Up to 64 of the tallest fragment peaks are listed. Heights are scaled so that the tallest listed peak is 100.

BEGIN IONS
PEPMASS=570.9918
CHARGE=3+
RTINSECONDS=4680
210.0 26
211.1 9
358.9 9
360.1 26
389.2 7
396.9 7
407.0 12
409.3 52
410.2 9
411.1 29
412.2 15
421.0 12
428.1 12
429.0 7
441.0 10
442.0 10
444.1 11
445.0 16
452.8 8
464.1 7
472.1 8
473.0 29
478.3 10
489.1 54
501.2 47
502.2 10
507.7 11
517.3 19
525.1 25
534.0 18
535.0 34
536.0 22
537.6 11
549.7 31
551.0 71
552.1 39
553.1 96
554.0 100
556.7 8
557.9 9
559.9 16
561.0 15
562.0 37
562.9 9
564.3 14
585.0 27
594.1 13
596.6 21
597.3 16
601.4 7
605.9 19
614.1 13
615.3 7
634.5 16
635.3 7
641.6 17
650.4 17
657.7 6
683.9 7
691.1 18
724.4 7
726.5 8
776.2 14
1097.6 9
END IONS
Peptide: AAVAVLGDLADTLGPISK
Probability correct: 90%
PTMs: none | Molecular formula: C76H131N19O25 | Backbone bonds with an ion: 6 of 17 | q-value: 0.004 | Order not fixed by the main ion series: A1-V5, G7-D8, L9-T12, P15-K18
Peak labels: 444.1 (y4), 501.2 (y5), 507.7 (y10^2), 594.1 (y12^2), 650.4 (y13^2), 1097.6 (b12), 549.7 (b12^2), 605.9 (b13^2), 634.5 (b14^2), 726.5 (y15-H2O^2), 564.3 (b7-H2O), 396.9 (b9-H2O^2), 502.2 (y5 13C)

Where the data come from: Only two runs are present: one labelled as a control and one labelled 'PDSSalt', probably a salt treatment or a different sample type. The digest was prepared with trypsin. For these spectra the fragmentation method was CID. Expect fragment mass errors of up to 0.5 m/z.